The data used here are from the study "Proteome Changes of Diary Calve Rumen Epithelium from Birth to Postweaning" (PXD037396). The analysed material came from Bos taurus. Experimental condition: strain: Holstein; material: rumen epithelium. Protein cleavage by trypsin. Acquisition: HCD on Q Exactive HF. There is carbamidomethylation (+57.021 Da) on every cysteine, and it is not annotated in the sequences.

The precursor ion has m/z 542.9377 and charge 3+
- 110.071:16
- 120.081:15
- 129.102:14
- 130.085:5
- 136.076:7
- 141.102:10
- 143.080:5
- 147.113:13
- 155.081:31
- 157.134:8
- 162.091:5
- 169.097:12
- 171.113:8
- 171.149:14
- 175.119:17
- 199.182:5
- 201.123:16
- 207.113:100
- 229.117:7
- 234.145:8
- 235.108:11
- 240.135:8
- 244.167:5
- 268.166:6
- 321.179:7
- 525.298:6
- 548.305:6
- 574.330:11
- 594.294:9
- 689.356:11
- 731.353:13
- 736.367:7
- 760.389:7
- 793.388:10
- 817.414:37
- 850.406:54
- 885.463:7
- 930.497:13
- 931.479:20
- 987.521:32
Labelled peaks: 175.119 [y1 +R] | 594.294 [y5] | 731.353 [y6 +H] | 931.479 [y8 +SL] | 169.097 [b2 +PA] | 240.135 [b3 +A] | 141.102 [a2] | 110.071 [immonium H] | 120.081 [immonium F]
Putative IDs:
1. PAAAGGGDVSLHNFSAR [90%]
Mods: none
Error: +0.2 ppm
Protein match: Proteasome assembly chaperone 4 (PSMG4, F1MDD0)
Position in protein: 4-20
Taxon: Bos taurus
Measured neutral mass: 1625.791 Da
Order taken from the database: P1-A2, A4-V9, S10-L11, N13-A16